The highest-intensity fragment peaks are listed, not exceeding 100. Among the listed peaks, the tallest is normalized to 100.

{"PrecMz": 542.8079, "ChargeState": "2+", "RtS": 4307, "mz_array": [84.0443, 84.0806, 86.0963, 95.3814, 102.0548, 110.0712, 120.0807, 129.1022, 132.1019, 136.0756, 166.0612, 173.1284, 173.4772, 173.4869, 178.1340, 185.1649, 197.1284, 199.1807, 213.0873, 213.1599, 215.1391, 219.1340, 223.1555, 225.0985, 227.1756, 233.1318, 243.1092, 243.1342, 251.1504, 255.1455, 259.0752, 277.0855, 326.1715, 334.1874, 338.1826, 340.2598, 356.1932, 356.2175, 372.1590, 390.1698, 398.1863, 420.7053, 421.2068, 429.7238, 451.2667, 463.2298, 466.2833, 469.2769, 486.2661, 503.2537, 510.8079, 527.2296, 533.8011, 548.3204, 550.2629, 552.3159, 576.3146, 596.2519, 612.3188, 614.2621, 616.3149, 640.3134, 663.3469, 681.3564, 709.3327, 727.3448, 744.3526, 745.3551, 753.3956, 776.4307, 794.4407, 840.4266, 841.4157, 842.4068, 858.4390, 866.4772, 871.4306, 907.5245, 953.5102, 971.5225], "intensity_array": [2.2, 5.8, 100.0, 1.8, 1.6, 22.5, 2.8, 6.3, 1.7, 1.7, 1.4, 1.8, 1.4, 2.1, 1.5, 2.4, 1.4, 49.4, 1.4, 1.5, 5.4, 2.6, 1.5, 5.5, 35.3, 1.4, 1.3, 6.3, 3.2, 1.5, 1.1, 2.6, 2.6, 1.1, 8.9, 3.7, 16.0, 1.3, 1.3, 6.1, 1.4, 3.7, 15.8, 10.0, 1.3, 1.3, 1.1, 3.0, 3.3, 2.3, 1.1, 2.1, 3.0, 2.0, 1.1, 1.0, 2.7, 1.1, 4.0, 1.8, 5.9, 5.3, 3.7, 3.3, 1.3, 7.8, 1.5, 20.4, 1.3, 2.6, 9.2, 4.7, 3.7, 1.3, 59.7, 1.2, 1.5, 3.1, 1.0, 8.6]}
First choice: ILLEM[+15.9949]IHSI (0.99)
Error: +1.3 ppm | Matched intensity: 82% | Backbone bonds with an ion: 8 of 8 | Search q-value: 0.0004 | Protein's organism: Homo sapiens | Observed mass: 1083.601 Da
Peak assignments: Imm-E-H2O = 84.0443, Imm-L/I = 86.0963, Imm-E = 102.0548, Imm-H = 110.0712, y1 = 132.1019, a2 = 199.1807, int. LE-CO = 215.1391, y2 = 219.1340, int. IH-CO = 223.1555, int. HS = 225.0985, b2 = 227.1756, int. LE = 243.1342, int. IH = 251.1504, int. EM[+15.9949]-H2O = 259.0752, int. EM[+15.9949] = 277.0855, y3-H2O = 338.1826, b3 = 340.2598, y3 = 356.1932, int. LLE = 356.2175, int. LEM[+15.9949]-H2O = 372.1590, int. LEM[+15.9949] = 390.1698, int. M[+15.9949]IH = 398.1863, y7++ = 429.7238, y4-H2O = 451.2667, y4 = 469.2769, y8++ = 486.2661, int. LLEM[+15.9949] = 503.2537, p-CH4SO++ = 510.8079, int. EM[+15.9949]IH = 527.2296, p-H2O++ = 533.8011, y5-CH4SO = 552.3159, y5 = 616.3149, y6-CH4SO = 681.3564, y6-H2O = 727.3448, y6 = 745.3551, y7-CH4SO = 794.4407, y7-H2O = 840.4266, y7 = 858.4390, b7 = 866.4772, y8-CH4SO = 907.5245, b8 = 953.5102, y8 = 971.5225

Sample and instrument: Species of origin: Homo sapiens. No enzymatic digestion preceded the measurement of these peptides. The instrument was Orbitrap Fusion, and the fragmentation method was HCD.